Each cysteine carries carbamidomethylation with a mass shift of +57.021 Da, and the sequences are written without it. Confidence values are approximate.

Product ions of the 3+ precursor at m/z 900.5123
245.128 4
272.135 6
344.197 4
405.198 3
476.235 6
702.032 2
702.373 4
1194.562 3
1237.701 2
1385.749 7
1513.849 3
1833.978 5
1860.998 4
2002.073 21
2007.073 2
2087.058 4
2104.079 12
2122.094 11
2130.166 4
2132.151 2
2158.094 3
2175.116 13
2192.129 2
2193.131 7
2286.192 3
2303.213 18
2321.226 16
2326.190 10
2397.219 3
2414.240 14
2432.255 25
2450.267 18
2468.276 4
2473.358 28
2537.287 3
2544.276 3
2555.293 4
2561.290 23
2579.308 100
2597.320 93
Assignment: LIPFVKPAPIEQEPSKKQKKQHE
Probability: 60%
Other candidates: something unlisted, 40%
Assigned peaks: 1237.701 (y10), 1833.978 (y15), 2002.073 (y17), 2130.166 (y18), 2473.358 (y21)

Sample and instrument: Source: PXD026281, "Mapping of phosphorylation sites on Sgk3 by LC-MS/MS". Sample species: Homo sapiens. Experimental condition: strain: HEK 293T cells (expression host); material: purified recombinant Sgk3 protein; extract: GluC digest. Peptides were produced with Glu-C as the protease. The measurements were made on Q Exactive. Fragment m/z values are singly charged equivalents where a charge could be assigned, and as recorded otherwise.